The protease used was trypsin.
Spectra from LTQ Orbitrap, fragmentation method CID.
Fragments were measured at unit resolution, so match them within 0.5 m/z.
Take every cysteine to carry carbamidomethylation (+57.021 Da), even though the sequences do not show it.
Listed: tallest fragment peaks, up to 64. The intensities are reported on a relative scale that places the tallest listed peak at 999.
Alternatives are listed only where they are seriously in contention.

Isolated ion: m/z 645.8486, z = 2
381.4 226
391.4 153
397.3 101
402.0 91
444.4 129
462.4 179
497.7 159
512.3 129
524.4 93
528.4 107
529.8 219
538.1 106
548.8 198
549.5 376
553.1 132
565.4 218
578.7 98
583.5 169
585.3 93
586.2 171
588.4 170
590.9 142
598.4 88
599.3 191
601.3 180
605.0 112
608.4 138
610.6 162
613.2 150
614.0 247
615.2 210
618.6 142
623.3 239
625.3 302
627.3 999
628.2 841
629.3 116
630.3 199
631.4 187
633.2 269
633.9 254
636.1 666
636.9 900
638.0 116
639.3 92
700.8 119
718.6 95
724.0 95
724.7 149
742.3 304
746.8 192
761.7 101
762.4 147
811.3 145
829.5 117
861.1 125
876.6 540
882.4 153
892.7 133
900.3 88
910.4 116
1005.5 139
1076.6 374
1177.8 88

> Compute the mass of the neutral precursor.
First m/z − 1.00728, then × 2: 1289.683 Da.

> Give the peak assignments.
y4: 462.4
y5 +S: 549.5
y7++ +IV: 381.4
y8 +D: 876.6
y10 +SL: 1076.6
y11 +T: 1177.8
b7: 742.3
b8 +S: 829.5
b9 +A: 900.3
y6-H2O: 630.3
b4-H2O: 397.3
b5-H2O: 512.3
b6-H2O: 625.3
parent-H2O++: 636.9

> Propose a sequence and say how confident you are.
* ITSLDIVSASER: high, 99%

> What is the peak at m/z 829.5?
You are looking at b8 at m/z 829.5, which corresponds to the first 8 residues (ITSLDIVS), charge 1+.

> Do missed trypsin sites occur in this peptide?
The peptide contains none.

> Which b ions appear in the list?
b7, b8 and b9.

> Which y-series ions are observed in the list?
y4, y5, y7, y8, y10 and y11.